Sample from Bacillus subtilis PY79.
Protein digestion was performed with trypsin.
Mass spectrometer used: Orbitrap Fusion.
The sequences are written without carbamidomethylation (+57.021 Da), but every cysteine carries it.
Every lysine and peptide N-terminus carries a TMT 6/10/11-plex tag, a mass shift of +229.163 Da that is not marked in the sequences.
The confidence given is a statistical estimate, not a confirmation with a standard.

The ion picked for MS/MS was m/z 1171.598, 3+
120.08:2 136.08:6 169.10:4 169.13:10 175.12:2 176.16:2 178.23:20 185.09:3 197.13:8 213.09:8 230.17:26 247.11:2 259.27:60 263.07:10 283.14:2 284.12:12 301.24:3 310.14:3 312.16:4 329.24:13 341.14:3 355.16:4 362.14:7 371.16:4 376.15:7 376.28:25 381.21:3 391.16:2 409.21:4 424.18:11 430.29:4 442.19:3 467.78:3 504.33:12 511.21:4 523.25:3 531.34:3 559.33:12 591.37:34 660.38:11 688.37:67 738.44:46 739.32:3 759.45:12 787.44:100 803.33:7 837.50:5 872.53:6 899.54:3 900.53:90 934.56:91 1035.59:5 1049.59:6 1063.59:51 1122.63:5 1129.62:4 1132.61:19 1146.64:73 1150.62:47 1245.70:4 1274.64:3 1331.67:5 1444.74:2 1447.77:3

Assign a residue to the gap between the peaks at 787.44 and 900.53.
The separation is 113.09, consistent with leucine or isoleucine (L/I) at residue mass 113.08.

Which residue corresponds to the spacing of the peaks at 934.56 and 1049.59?
Spacing 115.03 -> aspartate (D), residue mass 115.03.

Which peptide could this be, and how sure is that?
1. VTEEVIYSPADGTVM(ox)DLSDVPDPVFSQK | 0.99

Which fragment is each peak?
120.08 imm. F, 136.08 imm. Y, 169.10 int. PA, 169.13 int. VP-CO, 185.09 int. SP, 197.13 int. VP, 213.09 int. PD, 230.17 tag ion, 247.11 int. VM(ox), 263.07 int. M(ox)D, 284.12 int. PAD, 301.24 a1, 310.14 int. PDP, 312.16 int. DVP, 329.24 b1, 341.14 int. PADG, 362.14 int. VM(ox)D, 371.16 int. SPAD, 376.15 int. M(ox)DL, 376.28 y1, 409.21 int. VPDP, 430.29 b2, 442.19 int. PADGT, 467.78 y6(2+), 504.33 y2, 531.34 a3, 559.33 b3, 591.37 y3, 660.38 a4, 688.37 b4, 738.44 y4, 759.45 a5, 787.44 b5, 837.50 y5, 872.53 a6, 900.53 b6, 934.56 y6, 1035.59 a7, 1049.59 y7, 1063.59 b7, 1122.63 a8, 1129.62 y8-NH3, 1132.61 b8-H2O, 1146.64 y8, 1150.62 b8, 1245.70 y9, 1447.77 y11

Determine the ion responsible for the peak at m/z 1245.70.
At m/z 1245.70 the ion is y9, which denotes the last 9 residues (VPDPVFSQK), charge 1+.

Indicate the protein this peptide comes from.
Phosphotransferase enzyme IIA component PtsA (ptsA, P50829), residues 15 to 42.

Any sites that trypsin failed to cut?
Zero missed sites.